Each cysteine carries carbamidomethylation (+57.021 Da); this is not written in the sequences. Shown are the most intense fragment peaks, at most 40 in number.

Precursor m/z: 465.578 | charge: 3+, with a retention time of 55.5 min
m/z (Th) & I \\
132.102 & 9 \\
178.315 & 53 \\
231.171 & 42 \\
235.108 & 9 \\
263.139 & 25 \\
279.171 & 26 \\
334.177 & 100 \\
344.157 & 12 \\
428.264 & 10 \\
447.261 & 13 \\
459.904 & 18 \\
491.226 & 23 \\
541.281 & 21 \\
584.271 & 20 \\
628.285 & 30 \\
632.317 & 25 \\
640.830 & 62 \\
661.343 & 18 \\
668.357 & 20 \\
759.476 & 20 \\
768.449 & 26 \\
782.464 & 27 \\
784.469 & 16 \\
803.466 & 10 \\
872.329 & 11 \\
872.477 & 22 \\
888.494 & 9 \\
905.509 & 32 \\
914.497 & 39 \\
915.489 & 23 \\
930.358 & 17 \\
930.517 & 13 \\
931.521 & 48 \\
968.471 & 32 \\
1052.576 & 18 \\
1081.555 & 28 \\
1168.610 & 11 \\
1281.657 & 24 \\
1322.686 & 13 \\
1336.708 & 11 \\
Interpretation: GGPDFHSPRIAQL [confident]
Elemental formula: C62H95N19O18
Monoisotopic mass: 1393.7102 Da
Bond coverage: 7 of 12
Protein match: Cubilin (CUBN, O60494)
Neutral mass: 1393.712 Da
Residues whose order the peaks leave open: G2-D4, S7-R9, A11-Q12
Assigned peaks: z8 (905.509), c9 (968.471), c6 (628.285), c10 (1081.555), z7 (768.449), b12++ (632.317), c5 (491.226), c10++ (541.281), precursor-NH3+++ (459.904), z9 (1052.576), z12++ (661.343), y7 (784.469), z12+H (1322.686), c4 (344.157), z10+H (1168.610), z4 (428.264), y1 (132.102)

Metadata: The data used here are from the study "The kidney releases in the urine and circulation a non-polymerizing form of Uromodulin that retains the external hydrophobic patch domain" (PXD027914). The sample was prepared from Homo sapiens. Conditions of this sample: method: Orbitrap Fusion Lumos, chymotrypsin digest, EThcD. Digested with chymotrypsin. Spectra were acquired by EThcD fragmentation.